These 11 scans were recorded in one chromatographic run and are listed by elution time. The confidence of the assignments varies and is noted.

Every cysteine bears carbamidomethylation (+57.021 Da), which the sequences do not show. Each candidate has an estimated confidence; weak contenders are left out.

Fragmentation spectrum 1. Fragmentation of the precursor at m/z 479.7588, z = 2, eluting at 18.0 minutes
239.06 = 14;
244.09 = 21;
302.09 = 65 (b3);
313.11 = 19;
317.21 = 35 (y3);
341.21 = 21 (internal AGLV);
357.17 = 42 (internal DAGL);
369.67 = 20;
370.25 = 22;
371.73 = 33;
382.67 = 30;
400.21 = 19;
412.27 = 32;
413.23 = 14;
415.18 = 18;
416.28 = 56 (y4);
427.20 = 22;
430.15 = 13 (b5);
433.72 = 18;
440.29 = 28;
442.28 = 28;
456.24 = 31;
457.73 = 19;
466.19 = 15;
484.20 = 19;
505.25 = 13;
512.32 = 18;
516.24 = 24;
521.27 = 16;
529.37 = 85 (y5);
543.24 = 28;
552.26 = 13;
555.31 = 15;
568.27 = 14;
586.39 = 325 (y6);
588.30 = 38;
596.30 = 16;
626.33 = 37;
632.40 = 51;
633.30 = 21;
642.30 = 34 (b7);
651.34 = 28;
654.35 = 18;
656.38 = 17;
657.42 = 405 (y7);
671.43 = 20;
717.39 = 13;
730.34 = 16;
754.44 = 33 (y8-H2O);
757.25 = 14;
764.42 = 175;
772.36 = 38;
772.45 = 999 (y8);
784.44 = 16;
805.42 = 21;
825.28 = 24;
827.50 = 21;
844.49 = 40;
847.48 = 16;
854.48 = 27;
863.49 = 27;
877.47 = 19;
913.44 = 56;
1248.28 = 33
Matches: {"DADAGLVVAK": 0.99}
Explained intensity: 61%; Protein: NAD(P)-binding protein (PDIGIT_LOCUS10267, A0A9W4XMM4); Species: Periconia digitata; Order not fixed by the main ion series: D1-A2, V8-K10

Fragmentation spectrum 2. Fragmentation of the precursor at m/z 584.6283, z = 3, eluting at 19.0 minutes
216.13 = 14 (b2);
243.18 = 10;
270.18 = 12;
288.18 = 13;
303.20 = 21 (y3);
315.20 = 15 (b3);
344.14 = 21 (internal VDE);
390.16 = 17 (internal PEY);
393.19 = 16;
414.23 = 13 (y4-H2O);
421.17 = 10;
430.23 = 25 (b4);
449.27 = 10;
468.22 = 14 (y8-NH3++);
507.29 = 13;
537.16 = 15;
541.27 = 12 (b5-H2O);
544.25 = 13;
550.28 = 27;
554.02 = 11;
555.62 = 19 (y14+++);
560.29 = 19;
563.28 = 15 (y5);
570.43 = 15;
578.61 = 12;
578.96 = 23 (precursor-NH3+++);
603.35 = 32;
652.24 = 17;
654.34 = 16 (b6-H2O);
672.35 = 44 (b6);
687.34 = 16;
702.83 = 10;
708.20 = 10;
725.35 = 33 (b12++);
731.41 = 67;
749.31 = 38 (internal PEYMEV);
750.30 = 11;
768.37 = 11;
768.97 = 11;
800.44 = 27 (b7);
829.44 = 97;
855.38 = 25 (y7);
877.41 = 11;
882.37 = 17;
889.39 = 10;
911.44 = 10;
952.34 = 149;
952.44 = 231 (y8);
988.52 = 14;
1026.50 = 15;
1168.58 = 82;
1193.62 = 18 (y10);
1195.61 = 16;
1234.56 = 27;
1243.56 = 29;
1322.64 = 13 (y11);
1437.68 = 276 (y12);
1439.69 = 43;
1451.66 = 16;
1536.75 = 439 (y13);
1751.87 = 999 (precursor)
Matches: {"SKVDELKPEYMEVGK": 0.99}
Explained intensity: 72%; Protein: Guanine nucleotide-binding protein subunit beta-like protein (PDIGIT_LOCUS3301, A0A9W4U5K9); Species: Periconia digitata; Order not fixed by the main ion series: E9-Y10, M11-E12, V13-K15

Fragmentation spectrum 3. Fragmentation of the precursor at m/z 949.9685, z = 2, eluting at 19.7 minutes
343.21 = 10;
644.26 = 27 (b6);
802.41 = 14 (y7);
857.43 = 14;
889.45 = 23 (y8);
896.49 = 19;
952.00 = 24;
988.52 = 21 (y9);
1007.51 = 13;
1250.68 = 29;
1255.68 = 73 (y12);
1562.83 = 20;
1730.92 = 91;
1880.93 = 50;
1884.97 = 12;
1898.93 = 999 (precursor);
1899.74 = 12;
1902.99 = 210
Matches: {"(ac)-SSNQNAPGLVSGHAQYVK": 0.60, "another sequence or form": 0.40}

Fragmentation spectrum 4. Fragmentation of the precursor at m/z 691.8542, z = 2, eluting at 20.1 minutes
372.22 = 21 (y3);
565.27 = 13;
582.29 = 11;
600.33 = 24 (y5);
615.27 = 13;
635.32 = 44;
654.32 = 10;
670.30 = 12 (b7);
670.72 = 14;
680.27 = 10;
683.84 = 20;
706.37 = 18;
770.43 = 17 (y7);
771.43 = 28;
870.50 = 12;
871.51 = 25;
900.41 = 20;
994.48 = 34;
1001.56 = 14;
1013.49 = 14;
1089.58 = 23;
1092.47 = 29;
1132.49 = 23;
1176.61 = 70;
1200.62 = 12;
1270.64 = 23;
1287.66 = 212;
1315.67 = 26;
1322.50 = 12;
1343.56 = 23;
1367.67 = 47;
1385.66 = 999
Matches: {"AHSSMVGIDLPQK": 0.90}
Explained intensity: 4%; Protein: Phosphoglycerate kinase (PDIGIT_LOCUS637, A0A9W4U2F6); Species: Periconia digitata; Order not fixed by the main ion series: A1-V6, D9-L10, P11-K13

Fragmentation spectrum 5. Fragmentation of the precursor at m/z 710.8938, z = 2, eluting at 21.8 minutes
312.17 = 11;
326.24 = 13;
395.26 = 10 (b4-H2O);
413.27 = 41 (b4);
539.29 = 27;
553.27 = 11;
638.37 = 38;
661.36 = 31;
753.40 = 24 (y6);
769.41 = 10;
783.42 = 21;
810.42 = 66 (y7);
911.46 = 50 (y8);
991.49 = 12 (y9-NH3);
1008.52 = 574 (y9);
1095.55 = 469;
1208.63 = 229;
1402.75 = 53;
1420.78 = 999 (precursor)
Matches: {"SLLVPTGPM(ox)KYAK": 0.90}
Explained intensity: 66%; Protein: ubiquitinyl hydrolase 1 (PDIGIT_LOCUS15785, A0A9W4XVM9); Species: Periconia digitata; Order not fixed by the main ion series: S1-V4, P8-K13

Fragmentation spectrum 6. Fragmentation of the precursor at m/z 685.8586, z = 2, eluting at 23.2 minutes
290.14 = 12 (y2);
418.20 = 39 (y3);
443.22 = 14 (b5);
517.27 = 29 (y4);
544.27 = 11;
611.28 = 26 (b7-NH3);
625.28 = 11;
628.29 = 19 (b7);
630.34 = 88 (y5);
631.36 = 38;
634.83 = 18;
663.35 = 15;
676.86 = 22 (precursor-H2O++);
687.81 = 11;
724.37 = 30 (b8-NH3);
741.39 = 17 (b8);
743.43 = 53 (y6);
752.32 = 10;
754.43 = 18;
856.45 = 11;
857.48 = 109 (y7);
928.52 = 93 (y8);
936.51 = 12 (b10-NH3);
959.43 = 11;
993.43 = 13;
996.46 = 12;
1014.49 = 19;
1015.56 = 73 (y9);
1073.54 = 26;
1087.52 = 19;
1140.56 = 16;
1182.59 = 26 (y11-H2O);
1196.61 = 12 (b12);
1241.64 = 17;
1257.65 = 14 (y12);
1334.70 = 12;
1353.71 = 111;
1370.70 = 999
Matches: {"LGANSANILVQDR": 0.90}
Explained intensity: 33%; Protein: Phosphatidylserine decarboxylase proenzyme 2 (PSD2, A0A9W4XWJ3); Species: Periconia digitata; Order not fixed by the main ion series: G2-N4

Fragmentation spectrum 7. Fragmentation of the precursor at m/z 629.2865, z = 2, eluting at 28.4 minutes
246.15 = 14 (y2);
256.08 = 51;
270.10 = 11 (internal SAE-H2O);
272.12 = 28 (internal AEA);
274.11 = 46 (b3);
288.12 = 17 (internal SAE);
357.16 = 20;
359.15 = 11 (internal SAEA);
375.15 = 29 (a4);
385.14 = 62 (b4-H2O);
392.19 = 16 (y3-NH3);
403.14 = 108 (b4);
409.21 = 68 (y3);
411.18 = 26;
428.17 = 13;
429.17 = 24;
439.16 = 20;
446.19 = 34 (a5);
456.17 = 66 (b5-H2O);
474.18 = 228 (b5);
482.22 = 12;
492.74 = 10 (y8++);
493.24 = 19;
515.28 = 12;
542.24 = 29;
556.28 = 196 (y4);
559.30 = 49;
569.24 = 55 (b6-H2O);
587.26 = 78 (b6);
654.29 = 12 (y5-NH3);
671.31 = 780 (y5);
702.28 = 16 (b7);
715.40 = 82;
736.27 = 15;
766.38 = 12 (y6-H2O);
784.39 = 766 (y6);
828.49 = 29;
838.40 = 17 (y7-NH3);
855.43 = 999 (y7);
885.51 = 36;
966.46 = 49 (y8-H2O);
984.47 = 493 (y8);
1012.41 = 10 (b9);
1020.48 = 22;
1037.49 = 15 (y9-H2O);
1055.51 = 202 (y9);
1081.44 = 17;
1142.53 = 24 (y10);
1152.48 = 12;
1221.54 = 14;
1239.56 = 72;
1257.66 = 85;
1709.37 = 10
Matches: {"DSAEAIDFYAR": 0.99}
Explained intensity: 87%; Protein: alcohol dehydrogenase (PDIGIT_LOCUS2029, A0A9W4U311); Species: Periconia digitata; Order not fixed by the main ion series: A10-R11

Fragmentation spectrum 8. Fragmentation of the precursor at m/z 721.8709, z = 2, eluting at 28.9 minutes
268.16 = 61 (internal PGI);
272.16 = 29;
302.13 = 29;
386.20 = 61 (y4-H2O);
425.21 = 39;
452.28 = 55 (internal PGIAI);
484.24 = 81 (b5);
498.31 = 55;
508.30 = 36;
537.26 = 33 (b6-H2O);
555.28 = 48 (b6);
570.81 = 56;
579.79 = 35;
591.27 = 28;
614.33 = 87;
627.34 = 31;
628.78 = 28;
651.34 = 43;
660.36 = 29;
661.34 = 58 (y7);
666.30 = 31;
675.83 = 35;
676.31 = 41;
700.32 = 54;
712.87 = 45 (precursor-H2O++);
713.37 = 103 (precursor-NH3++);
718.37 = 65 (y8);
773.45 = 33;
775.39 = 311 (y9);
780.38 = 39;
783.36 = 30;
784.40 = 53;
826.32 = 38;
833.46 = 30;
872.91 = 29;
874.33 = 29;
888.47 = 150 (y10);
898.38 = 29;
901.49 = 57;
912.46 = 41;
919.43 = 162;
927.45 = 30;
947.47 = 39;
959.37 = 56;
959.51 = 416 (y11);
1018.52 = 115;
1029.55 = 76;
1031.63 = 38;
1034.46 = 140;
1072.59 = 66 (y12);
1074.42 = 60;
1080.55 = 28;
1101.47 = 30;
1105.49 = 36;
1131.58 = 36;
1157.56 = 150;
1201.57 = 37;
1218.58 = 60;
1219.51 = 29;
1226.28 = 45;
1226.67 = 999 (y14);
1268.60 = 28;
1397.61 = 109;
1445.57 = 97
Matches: {"DTPGIAIGGLSGGEAK": 0.90}
Explained intensity: 51%; Protein: tRNA-guanine(15) transglycosylase-like domain-containing protein (PDIGIT_LOCUS10628, A0A9W4UJU8); Species: Periconia digitata; Order not fixed by the main ion series: D1-T2, P3-G4, L10-K16

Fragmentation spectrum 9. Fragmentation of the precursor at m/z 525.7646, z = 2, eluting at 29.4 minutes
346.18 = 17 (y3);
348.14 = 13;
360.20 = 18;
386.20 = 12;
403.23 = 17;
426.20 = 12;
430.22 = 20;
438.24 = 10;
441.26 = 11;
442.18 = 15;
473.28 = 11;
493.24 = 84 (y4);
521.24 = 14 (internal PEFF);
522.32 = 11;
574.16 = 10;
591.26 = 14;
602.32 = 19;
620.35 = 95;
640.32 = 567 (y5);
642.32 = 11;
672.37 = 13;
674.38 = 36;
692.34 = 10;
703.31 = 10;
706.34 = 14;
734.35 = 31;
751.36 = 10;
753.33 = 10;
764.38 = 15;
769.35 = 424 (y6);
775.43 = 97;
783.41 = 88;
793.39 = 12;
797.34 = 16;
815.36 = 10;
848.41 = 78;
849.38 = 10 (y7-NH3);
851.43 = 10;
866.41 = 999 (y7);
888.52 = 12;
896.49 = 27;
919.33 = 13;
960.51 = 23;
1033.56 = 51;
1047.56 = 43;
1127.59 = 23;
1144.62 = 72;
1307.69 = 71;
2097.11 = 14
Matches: {"ALPEFFNGR": 0.99}
Explained intensity: 66%; Protein: SWIRM-domain-containing protein (PDIGIT_LOCUS7167, A0A9W4XJQ0); Species: Periconia digitata; Order not fixed by the main ion series: A1-L2, N7-R9

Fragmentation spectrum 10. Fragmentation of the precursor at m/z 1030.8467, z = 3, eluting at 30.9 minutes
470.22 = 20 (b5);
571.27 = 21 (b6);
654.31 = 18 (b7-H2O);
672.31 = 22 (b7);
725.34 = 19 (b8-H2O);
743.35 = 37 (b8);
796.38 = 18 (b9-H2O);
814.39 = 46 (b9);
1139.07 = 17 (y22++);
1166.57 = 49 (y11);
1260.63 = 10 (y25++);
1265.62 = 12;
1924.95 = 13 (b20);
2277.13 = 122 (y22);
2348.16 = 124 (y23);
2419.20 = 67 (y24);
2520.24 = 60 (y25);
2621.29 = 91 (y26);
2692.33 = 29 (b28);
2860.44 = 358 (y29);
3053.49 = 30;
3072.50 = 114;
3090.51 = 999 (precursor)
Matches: {"ETPAATTAAPTEQATIGDVVPDAVTVGQDHK": 0.90}
Explained intensity: 93%; Protein: PH domain-containing protein (PDIGIT_LOCUS1095, A0A9W4U303); Species: Periconia digitata; Order not fixed by the main ion series: E1-T2, P3-A5, P10-V20, P21-Q28, D29-K31

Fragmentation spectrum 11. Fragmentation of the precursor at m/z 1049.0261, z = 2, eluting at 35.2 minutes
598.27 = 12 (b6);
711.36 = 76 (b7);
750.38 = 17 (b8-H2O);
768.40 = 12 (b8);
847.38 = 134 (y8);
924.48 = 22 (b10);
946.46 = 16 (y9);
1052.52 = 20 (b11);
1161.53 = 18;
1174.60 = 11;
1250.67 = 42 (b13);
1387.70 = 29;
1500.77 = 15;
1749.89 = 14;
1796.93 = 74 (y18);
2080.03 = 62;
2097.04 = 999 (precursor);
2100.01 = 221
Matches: {"DGQPTVIGGVQVVPMAQGMGR": 0.90}
Explained intensity: 79%; Protein: Uncharacterized protein (PDIGIT_LOCUS8847, A0A9W4UJD2); Species: Periconia digitata; Order not fixed by the main ion series: D1-Q3, P4-V6, G9-V10, P14-R21

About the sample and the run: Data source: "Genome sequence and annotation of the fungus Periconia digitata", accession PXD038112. Biological source: Periconia digitata. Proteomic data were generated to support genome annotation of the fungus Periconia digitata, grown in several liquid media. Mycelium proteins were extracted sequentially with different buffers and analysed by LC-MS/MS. The protease used was trypsin. Measurements were performed with timsTOF Pro as the instrument.